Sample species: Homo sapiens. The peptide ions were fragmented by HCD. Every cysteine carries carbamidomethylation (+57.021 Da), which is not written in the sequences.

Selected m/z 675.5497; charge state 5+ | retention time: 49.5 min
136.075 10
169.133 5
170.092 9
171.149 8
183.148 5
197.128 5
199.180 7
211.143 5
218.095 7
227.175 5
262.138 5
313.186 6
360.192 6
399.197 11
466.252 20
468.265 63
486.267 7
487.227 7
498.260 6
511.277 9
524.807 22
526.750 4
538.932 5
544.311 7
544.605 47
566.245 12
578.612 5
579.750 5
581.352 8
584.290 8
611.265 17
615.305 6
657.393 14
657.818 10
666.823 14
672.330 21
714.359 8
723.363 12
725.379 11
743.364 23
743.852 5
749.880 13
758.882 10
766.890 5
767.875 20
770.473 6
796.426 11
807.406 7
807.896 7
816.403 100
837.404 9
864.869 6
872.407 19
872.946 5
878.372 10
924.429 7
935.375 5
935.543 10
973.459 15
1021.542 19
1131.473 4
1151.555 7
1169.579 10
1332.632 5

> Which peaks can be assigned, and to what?
imm Y 136.075; internal-PV-CO 169.133; internal-LP-CO 183.148; internal-PV 197.128; internal-LL-CO 199.180; internal-LP 211.143; internal-LL 227.175; y2 262.138; internal-PVY 360.192; y3 399.197; b4 486.267; b9^2 487.227; y4 498.260; y9^2 511.277; b10-H2O^2 526.750; internal-PVYLA 544.311; y15^3 544.605; internal-PPDATE 611.265; b5 615.305; internal-PVYLAL 657.393; b12-H2O^2 657.818; b12^2 666.823; b6 672.330; b13-H2O^2 714.359; b13^2 723.363; b7 743.364; b14-H2O^2 749.880; b14^2 758.882; y14^2 767.875; y7 796.426; y15-H2O^2 807.406; y15-NH3^2 807.896; y15^2 816.403; b8 872.407; y16^2 872.946; b9 973.459; y9 1021.542; b11-H2O 1151.555; b11 1169.579; b12 1332.632

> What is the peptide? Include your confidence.
RTVEEGAETPVYLALLPPDATEPQGQLVHDK [confident]

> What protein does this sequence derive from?
Carbonyl reductase [NADPH] 3 (CBR3, O75828), residues 242 to 272.